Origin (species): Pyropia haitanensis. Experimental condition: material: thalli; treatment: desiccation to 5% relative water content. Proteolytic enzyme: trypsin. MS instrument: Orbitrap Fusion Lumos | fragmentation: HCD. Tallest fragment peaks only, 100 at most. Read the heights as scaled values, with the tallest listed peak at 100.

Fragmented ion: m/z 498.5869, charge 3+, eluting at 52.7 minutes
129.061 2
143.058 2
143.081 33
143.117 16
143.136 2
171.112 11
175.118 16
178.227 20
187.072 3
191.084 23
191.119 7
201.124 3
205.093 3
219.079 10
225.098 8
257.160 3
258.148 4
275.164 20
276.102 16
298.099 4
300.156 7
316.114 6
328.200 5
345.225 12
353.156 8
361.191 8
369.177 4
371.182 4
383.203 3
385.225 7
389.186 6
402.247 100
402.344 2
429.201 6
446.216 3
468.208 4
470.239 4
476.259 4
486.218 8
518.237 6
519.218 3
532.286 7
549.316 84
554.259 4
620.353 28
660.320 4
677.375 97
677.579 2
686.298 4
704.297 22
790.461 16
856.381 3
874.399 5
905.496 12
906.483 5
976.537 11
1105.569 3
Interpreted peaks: {"143.117": "internal GL-CO", "171.112": "internal GL", "175.118": "y1", "187.072": "internal AD", "191.084": "a2", "219.079": "b2", "275.164": "y5 2+", "276.102": "b3", "300.156": "internal GLE", "316.114": "internal EAD", "328.200": "y3-NH3", "345.225": "y3", "361.191": "a4", "371.182": "b4-H2O", "385.225": "y4-NH3", "389.186": "b4", "402.247": "y4", "429.201": "internal LEAD", "518.237": "b5", "532.286": "y5-NH3", "549.316": "y5", "620.353": "y6", "677.375": "y7", "704.297": "b7", "790.461": "y8", "856.381": "b9-H2O", "874.399": "b9", "905.496": "y9", "976.537": "y10", "1105.569": "y11"}
Proposed sequence: SMGLEADLGAFGGIR
ID confidence: confident
Alternatives: none close
Matched intensity: 79% | Cleavages seen: 12 of 14 | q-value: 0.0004 | Measured neutral mass: 1492.739 Da | Order taken from the database: S1-M2, G13-I14